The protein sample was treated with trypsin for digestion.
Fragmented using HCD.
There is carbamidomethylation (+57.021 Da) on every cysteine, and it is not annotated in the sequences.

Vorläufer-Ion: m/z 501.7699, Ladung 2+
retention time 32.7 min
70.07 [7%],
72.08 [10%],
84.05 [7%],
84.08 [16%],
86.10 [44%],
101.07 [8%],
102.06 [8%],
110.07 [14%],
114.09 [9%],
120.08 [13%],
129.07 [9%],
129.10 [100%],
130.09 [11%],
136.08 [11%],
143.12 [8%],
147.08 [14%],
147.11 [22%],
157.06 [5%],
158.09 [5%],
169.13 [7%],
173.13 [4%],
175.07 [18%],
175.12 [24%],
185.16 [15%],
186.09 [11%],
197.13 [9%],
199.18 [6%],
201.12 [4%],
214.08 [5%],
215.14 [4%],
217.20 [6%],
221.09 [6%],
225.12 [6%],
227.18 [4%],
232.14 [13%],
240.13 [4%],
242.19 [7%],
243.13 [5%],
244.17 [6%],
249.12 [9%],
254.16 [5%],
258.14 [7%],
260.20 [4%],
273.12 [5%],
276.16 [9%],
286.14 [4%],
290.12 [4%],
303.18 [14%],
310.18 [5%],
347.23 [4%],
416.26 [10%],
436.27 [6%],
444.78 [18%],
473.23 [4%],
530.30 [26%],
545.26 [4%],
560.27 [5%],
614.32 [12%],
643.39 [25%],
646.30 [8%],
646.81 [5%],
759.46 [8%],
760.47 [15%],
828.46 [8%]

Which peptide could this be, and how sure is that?
SSGQLNLAGR, probability 99%

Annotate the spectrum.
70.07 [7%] [n/a],
72.08 [10%] [n/a],
84.05 [7%] [imm Q-NH3],
84.08 [16%] [n/a],
86.10 [44%] [imm L/I],
101.07 [8%] [imm Q],
102.06 [8%] [n/a],
110.07 [14%] [n/a],
114.09 [9%] [n/a],
120.08 [13%] [n/a],
129.07 [9%] [n/a],
129.10 [100%] [n/a],
130.09 [11%] [n/a],
136.08 [11%] [n/a],
143.12 [8%] [n/a],
147.08 [14%] [a2+],
147.11 [22%] [n/a],
157.06 [5%] [b2-H2O+],
158.09 [5%] [y1-NH3+],
169.13 [7%] [n/a],
173.13 [4%] [n/a],
175.07 [18%] [b2+],
175.12 [24%] [y1+],
185.16 [15%] [n/a],
186.09 [11%] [n/a],
197.13 [9%] [n/a],
199.18 [6%] [n/a],
201.12 [4%] [n/a],
214.08 [5%] [b3-H2O+],
215.14 [4%] [n/a],
217.20 [6%] [n/a],
221.09 [6%] [n/a],
225.12 [6%] [n/a],
227.18 [4%] [n/a],
232.14 [13%] [y2+],
240.13 [4%] [n/a],
242.19 [7%] [n/a],
243.13 [5%] [n/a],
244.17 [6%] [n/a],
249.12 [9%] [n/a],
254.16 [5%] [n/a],
258.14 [7%] [n/a],
260.20 [4%] [n/a],
273.12 [5%] [SGQ internal],
276.16 [9%] [n/a],
286.14 [4%] [n/a],
290.12 [4%] [n/a],
303.18 [14%] [y3+],
310.18 [5%] [n/a],
347.23 [4%] [n/a],
416.26 [10%] [y4+],
436.27 [6%] [n/a],
444.78 [18%] [n/a],
473.23 [4%] [b5+],
530.30 [26%] [y5+],
545.26 [4%] [n/a],
560.27 [5%] [n/a],
614.32 [12%] [n/a],
643.39 [25%] [y6+],
646.30 [8%] [n/a],
646.81 [5%] [n/a],
759.46 [8%] [n/a],
760.47 [15%] [n/a],
828.46 [8%] [y8+]